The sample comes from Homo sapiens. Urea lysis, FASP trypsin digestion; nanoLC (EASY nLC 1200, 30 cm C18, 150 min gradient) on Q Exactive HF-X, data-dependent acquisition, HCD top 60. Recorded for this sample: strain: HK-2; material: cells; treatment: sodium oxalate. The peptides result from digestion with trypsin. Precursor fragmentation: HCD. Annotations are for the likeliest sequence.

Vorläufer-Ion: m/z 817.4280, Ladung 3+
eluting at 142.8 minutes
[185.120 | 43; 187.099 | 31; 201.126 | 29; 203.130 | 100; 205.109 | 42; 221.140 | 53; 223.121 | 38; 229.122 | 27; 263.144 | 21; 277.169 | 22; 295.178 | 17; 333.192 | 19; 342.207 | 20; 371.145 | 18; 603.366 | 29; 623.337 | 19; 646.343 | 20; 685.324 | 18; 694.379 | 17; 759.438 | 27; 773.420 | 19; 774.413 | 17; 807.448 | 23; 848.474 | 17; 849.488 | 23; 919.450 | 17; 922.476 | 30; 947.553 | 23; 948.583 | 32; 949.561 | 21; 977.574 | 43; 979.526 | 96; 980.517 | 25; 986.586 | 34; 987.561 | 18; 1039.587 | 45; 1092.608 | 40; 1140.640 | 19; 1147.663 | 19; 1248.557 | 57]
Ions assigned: none
Best match: unknown